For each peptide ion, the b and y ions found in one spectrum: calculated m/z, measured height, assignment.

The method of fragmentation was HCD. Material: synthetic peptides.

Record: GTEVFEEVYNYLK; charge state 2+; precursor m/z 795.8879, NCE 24
* 147.11   0.119 <y1>
* 159.08   0.158 <b2>
* 260.20   0.098 <y2>
* 288.12   0.664 <b3>
* 387.19   0.351 <b4>
* 423.26   0.121 <y3>
* 534.26   0.147 <b5>
* 537.30   0.209 <y4>
* 602.80   0.084 <y9^2+>
* 700.37   0.574 <y5>
* 799.43   0.223 <y6>
* 928.48   0.397 <y7>
* 1057.52   0.590 <y8>
* 1204.59   1.000 <y9>
* 1303.66   0.230 <y10>

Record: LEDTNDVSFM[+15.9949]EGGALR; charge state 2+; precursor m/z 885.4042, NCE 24
* 175.12   0.071 <y1>
* 243.13   0.124 <b2>
* 288.20   0.054 <y2>
* 358.16   0.103 <b3>
* 359.24   0.032 <y3>
* 416.26   0.043 <y4>
* 459.21   0.084 <b4>
* 473.28   0.140 <y5>
* 492.23   0.002 <y9^2+>
* 541.77   0.003 <y10^2+>
* 573.25   0.051 <b5>
* 599.28   0.002 <y11^2+>
* 602.33   0.129 <y6>
* 656.30   0.011 <y12^2+>
* 688.28   0.150 <b6>
* 706.83   0.030 <y13^2+>
* 749.36   0.181 <y7>
* 764.34   0.051 <y14^2+>
* 787.35   0.151 <b7>
* 828.86   0.024 <y15^2+>
* 874.38   0.029 <b8>
* 896.43   0.254 <y8>
* 983.46   1.000 <y9>
* 1021.45   0.012 <b9>
* 1082.53   0.220 <y10>
* 1168.48   0.013 <b10>
* 1197.56   0.163 <y11>
* 1297.53   0.018 <b11>
* 1311.60   0.114 <y12>
* 1354.55   0.003 <b12>
* 1411.57   0.004 <b13>
* 1412.65   0.050 <y13>
* 1482.61   0.008 <b14>
* 1527.67   0.089 <y14>
* 1595.69   0.009 <b15>
* 1656.72   0.005 <y15>

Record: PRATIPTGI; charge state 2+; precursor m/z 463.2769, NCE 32
* 132.10   0.209 <y1>
* 189.12   0.343 <y2>
* 213.63   0.008 <b4^2+>
* 254.16   0.052 <b2>
* 270.17   0.013 <b5^2+>
* 290.17   0.080 <y3>
* 318.70   0.081 <b6^2+>
* 325.20   0.018 <b3>
* 369.22   0.080 <b7^2+>
* 387.22   0.268 <y4>
* 397.73   0.013 <b8^2+>
* 426.25   0.179 <b4>
* 539.33   1.000 <b5>
* 636.38   0.013 <b6>
* 737.43   0.218 <b7>
* 794.45   0.309 <b8>

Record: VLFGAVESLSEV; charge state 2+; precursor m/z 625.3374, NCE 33
* 118.09   1.000 <y1>
* 213.16   0.936 <b2>
* 247.13   0.317 <y2>
* 334.16   0.292 <y3>
* 360.23   0.163 <b3>
* 488.29   0.531 <b5>
* 587.36   0.499 <b6>
* 716.40   0.383 <b7>
* 803.43   0.274 <b8>

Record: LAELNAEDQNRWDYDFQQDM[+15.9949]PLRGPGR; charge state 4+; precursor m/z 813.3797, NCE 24
* 175.12   0.007 <y1>
* 185.13   0.492 <b2>
* 314.17   0.469 <b3>
* 376.73   0.008 <y7^2+>
* 424.22   0.008 <y11^3+>
* 427.26   0.120 <b4>
* 450.25   0.117 <y8^2+>
* 473.24   0.011 <y12^3+>
* 507.76   0.018 <y9^2+>
* 541.30   0.060 <b5>
* 565.94   0.007 <y14^3+>
* 571.79   0.036 <y10^2+>
* 612.34   0.033 <b6>
* 627.81   0.011 <b11^2+>
* 635.82   0.035 <y11^2+>
* 666.30   0.012 <y16^3+>
* 709.35   0.135 <y12^2+>
* 718.34   0.027 <y17^3+>
* 741.38   0.015 <b7>
* 756.35   0.051 <y18^3+>
* 766.87   0.063 <y13^2+>
* 778.36   0.021 <b13^2+>
* 799.04   0.085 <y19^3+>
* 837.38   0.158 <y20^3+>
* 848.40   0.107 <y14^2+>
* 856.40   0.013 <b8>
* 859.89   0.009 <b14^2+>
* 880.39   0.440 <y21^3+>
* 904.07   0.495 <y22^3+>
* 905.91   0.056 <y15^2+>
* 917.41   0.011 <b15^2+>
* 942.09   1.000 <y23^3+>
* 974.78   0.061 <b24^3+>
* 979.78   0.638 <y24^3+>
* 984.46   0.011 <b9>
* 998.95   0.041 <y16^2+>
* 1022.80   0.794 <y25^3+>
* 1026.13   0.030 <b26^3+>
* 1046.48   0.327 <y26^3+>

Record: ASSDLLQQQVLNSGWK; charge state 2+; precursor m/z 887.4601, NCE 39
* 147.11   0.901 <y1>
* 159.08   0.900 <b2>
* 333.19   0.363 <y2>
* 361.14   0.833 <b4>
* 390.21   0.580 <y3>
* 474.22   0.404 <b5>
* 477.25   0.953 <y4>
* 591.29   0.881 <y5>
* 704.37   1.000 <y6>
* 803.44   0.320 <y7>
* 931.50   0.203 <y8>

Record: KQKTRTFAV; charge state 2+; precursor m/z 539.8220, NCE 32
* 118.09   0.052 <y1>
* 189.12   0.049 <y2>
* 257.16   0.092 <b2>
* 385.26   0.012 <b3>
* 411.75   0.012 <y7^2+>
* 445.76   0.088 <b7^2+>
* 475.77   0.052 <y8^2+>
* 481.28   0.194 <b8^2+>
* 593.34   0.045 <y5>
* 642.40   0.023 <b5>
* 694.39   0.300 <y6>
* 743.45   0.013 <b6>
* 822.48   1.000 <y7>
* 890.52   0.017 <b7>
* 950.54   0.782 <y8>

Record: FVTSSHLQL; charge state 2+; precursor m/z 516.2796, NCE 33
* 132.10   0.123 <y1>
* 247.14   0.402 <b2>
* 260.16   0.053 <y2>
* 373.24   0.052 <y3>
* 510.30   0.147 <y4>
* 597.34   0.114 <y5>
* 659.31   0.035 <b6>
* 684.37   0.145 <y6>
* 772.40   0.028 <b7>
* 785.42   1.000 <y7>
* 884.48   0.084 <y8>
* 900.46   0.033 <b8>

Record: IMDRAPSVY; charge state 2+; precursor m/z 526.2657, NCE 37
* 182.08   1.000 <y1>
* 516.26   0.164 <b4>
* 587.30   0.187 <b5>
* 692.37   0.115 <y6>
* 771.38   0.714 <b7>
* 807.40   0.360 <y7>
* 870.45   0.195 <b8>
* 938.44   0.343 <y8>

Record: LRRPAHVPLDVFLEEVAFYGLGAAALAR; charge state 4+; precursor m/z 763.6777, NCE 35
* 175.12   0.573 <y1>
* 175.12   0.573 <b4^3+>
* 246.16   0.103 <y2>
* 430.28   0.157 <y4>
* 501.31   0.149 <y5>
* 548.65   0.118 <b14^3+>
* 572.35   0.168 <y6>
* 578.34   0.579 <b10^2+>
* 627.88   0.317 <b11^2+>
* 629.37   1.000 <y7>
* 701.41   0.611 <b12^2+>
* 742.46   0.163 <y8>
* 757.95   0.342 <b13^2+>
* 799.48   0.873 <y9>
* 822.47   0.458 <b14^2+>
* 886.99   0.993 <b15^2+>
* 936.53   0.306 <b16^2+>
* 962.54   0.373 <y10>
* 972.05   0.585 <b17^2+>
* 1006.53   0.107 <y19^2+>
* 1045.58   0.162 <b18^2+>
* 1109.61   0.216 <y11>
* 1111.60   0.080 <y21^2+>
* 1155.62   0.263 <b20^2+>
* 1180.65   0.116 <y12>

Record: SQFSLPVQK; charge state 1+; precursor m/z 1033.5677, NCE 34
* 147.11   0.008 <y1>
* 216.10   0.232 <b2>
* 275.17   0.187 <y2>
* 363.17   0.113 <b3>
* 374.24   0.050 <y3>
* 450.20   0.094 <b4>
* 471.29   1.000 <y4>
* 563.28   0.032 <b5>
* 584.38   0.076 <y5>
* 660.34   0.015 <b6>
* 671.41   0.049 <y6>
* 759.40   0.009 <b7>
* 818.48   0.035 <y7>

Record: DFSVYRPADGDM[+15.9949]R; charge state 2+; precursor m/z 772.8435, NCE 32
* 175.12   0.087 <y1>
* 263.10   0.068 <b2>
* 322.15   0.473 <y2>
* 350.13   0.045 <b3>
* 494.20   0.147 <y4>
* 715.33   0.201 <y12^2+>
* 768.37   0.091 <b6>
* 777.32   0.109 <y7>
* 936.46   0.095 <b8>
* 1051.48   0.498 <b9>
* 1108.51   0.156 <b10>
* 1195.55   0.051 <y10>
* 1223.53   1.000 <b11>

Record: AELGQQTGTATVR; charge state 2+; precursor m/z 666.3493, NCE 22
* 175.12   0.074 <y1>
* 201.09   0.258 <b2>
* 274.19   0.051 <y2>
* 314.17   0.149 <b3>
* 371.19   0.066 <b4>
* 375.24   0.105 <y3>
* 417.23   0.013 <y8^2+>
* 446.27   0.089 <y4>
* 481.26   0.071 <y9^2+>
* 499.25   0.137 <b5>
* 509.77   0.074 <y10^2+>
* 547.32   0.061 <y5>
* 566.31   1.000 <y11^2+>
* 604.34   0.300 <y6>
* 627.31   0.145 <b6>
* 630.83   0.043 <y12^2+>
* 705.39   0.426 <y7>
* 728.36   0.084 <b7>
* 833.45   0.390 <y8>
* 886.43   0.022 <b9>
* 957.46   0.036 <b10>
* 961.51   0.105 <y9>
* 1018.53   0.375 <y10>
* 1058.51   0.019 <b11>
* 1131.61   0.100 <y11>
* 1157.58   0.018 <b12>

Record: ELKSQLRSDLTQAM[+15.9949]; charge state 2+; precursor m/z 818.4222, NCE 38
* 166.05   1.000 <y1>
* 237.09   0.559 <y2>
* 458.26   0.096 <b4>
* 466.20   0.049 <y4>
* 700.38   0.038 <b12^2+>
* 942.54   0.050 <b8>
* 1057.56   0.411 <b9>
* 1170.65   0.085 <b10>
* 1265.62   0.068 <y11>
* 1271.70   0.113 <b11>
* 1399.75   0.091 <b12>